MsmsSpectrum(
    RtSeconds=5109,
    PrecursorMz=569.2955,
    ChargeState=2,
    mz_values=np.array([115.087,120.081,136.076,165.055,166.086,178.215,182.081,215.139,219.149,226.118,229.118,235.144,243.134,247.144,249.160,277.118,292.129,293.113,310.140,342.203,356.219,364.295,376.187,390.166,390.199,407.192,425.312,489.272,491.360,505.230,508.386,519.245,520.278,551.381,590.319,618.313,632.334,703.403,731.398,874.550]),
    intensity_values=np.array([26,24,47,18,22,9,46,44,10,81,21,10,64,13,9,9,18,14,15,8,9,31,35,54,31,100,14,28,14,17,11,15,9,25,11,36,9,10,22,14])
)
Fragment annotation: 407.192 = y3; 226.118 = internal PQ; 243.134 = b2; 390.166 = y3-NH3; 136.076 = imm Y; 182.081 = y1; 215.139 = a2; 618.313 = b5; 376.187 = internal EFV; 390.199 = b3; 489.272 = b4; 120.081 = imm F; 731.398 = b6; 229.118 = internal VE; 292.129 = y2-H2O; 505.230 = internal EFVE; 310.140 = y2; 293.113 = y2-NH3; 247.144 = internal FV; 590.319 = a5; 219.149 = internal FV-CO; 703.403 = a6; 520.278 = y4; 277.118 = internal EF; 342.203 = internal VEL
Top candidate: IEFVELPQY
Confidence: confident
Formula: C55H80N10O16
Mass error: +0.9 ppm
Explained intensity: 76%
Cleavages seen: 7 of 8
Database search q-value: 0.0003
Protein match: Stromal interaction molecule 2 (STIM2, Q9P246)
Protein positions: 146-154
Taxon: Homo sapiens

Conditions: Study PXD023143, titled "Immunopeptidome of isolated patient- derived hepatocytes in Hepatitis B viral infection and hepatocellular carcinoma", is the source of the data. Taxon: Homo sapiens. Sample conditions: extract: HLA-I bound peptides (immunoprecipitation). Digestion enzyme: none used. The measurements used Orbitrap Fusion Lumos as the mass spectrometer and HCD for fragmentation.